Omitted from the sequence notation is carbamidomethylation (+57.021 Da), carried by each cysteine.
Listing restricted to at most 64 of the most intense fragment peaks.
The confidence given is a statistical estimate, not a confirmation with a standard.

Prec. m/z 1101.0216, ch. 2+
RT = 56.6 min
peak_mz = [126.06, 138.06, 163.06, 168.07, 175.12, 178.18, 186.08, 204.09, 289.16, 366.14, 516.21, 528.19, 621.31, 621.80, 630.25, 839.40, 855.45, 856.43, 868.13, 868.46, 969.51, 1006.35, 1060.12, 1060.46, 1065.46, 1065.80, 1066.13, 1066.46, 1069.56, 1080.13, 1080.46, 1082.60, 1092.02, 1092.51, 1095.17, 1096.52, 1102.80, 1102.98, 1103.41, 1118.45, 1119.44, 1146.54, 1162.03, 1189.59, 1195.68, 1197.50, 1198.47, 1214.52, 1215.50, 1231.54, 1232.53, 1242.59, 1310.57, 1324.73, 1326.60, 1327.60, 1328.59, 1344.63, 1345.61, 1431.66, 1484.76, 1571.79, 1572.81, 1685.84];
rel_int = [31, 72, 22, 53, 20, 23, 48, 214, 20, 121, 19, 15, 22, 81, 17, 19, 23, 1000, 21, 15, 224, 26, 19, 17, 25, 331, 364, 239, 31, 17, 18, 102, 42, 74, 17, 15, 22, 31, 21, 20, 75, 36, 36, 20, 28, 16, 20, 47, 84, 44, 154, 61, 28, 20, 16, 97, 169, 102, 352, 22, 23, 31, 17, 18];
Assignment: NTNDANSCQ[Deamidated]IIIPQNQ[Deamidated]VNR
Confidence in the match: uncertain, 45%
Competing matches: NTNDANSCQ[Deamidated]IIIPQN[Deamidated]QVNR - outside chance, 30%; NTNDANSCQ[Deamidated]IIIPQ[Deamidated]NQVNR - outside chance, 25%
Same sequence; the site is what is uncertain.
What each peak is under the best match: 175.12: y_1, 289.16: y_2, 856.43: y_7, 969.51: y_8, 1082.60: y_9, 1195.68: y_10, 1324.73: y_11, 1484.76: y_12, 1571.79: y_13, 1685.84: y_14, 516.21: b_5, 630.25: b_6, 1006.35: b_9, 1119.44: b_10, 1232.53: b_11, 1345.61: b_12, 839.40: y_7-NH3, 1214.52: b_11-H2O, 1215.50: b_11-NH3, 1327.60: b_12-H2O, 1328.59: b_12-NH3, 1092.02: p-H2O(2+), 1092.51: p-NH3(2+)

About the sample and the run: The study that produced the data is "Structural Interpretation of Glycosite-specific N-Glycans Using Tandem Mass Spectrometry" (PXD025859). Experimental condition: organism: Mus musculus; material: brain; treatment: sialidase. The protease used was trypsin. The instrument in this experiment was Orbitrap Fusion Lumos; ions were fragmented by HCD.